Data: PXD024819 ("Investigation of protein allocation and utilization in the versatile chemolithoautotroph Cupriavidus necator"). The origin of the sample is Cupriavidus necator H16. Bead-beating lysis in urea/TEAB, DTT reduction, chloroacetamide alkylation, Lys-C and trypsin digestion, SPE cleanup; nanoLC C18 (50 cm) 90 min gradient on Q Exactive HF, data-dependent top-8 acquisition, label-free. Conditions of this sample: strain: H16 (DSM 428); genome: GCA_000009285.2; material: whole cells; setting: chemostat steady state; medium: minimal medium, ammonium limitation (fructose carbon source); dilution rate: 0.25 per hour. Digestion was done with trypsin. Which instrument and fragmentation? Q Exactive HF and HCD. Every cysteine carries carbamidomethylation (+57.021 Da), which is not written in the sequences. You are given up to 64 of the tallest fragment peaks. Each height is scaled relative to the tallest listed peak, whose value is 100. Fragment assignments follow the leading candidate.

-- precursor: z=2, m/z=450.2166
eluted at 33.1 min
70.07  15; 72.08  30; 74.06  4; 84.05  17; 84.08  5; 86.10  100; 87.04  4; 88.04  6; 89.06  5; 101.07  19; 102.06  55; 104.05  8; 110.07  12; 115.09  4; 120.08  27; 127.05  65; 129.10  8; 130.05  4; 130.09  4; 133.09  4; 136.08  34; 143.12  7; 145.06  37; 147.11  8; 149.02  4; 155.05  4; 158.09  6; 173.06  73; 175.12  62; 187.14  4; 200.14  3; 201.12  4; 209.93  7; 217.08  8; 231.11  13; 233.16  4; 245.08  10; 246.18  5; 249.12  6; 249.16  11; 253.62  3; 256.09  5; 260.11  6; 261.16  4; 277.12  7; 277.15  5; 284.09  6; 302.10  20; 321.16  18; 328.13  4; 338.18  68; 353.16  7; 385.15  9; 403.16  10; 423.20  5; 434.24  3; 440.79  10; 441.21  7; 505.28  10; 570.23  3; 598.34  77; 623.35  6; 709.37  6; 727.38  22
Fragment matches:
| m/z | ion |
|---|---|
| 175.12 | y1 |
| 338.18 | y2 |
| 598.34 | y4 |
| 727.38 | y5 |
| 173.06 | b2 |
| 302.10 | b3 |
| 158.09 | y1-NH3 |
| 321.16 | y2-NH3 |
| 434.24 | y3-NH3 |
| 709.37 | y5-H2O |
| 155.05 | b2-H2O |
| 284.09 | b3-H2O |
| 145.06 | a2 |
| 441.21 | parent-H2O^2+ |
| 217.08 | int. DE-CO |
| 233.16 | int. FL-CO |
| 245.08 | int. DE |
| 249.12 | int. EF-CO |
| 249.16 | int. LY-CO |
| 261.16 | int. FL |
| 277.12 | int. EF |
| 277.15 | int. LY |
| 84.05 | imm E-H2O |
| 86.10 | imm L/I |
| 88.04 | imm D |
| 102.06 | imm E |
| 120.08 | imm F |
| 136.08 | imm Y |
Leading candidate: GDEFLYR [fairly high]
Molecular formula: C41H58N10O13
Calculated monoisotopic mass: 898.4185 Da
Precursor mass error: +0.2 ppm
Bond coverage: 4 of 6
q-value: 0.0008
Observed mass: 898.419 Da
Residues whose order the peaks leave open: G1-D2, F4-L5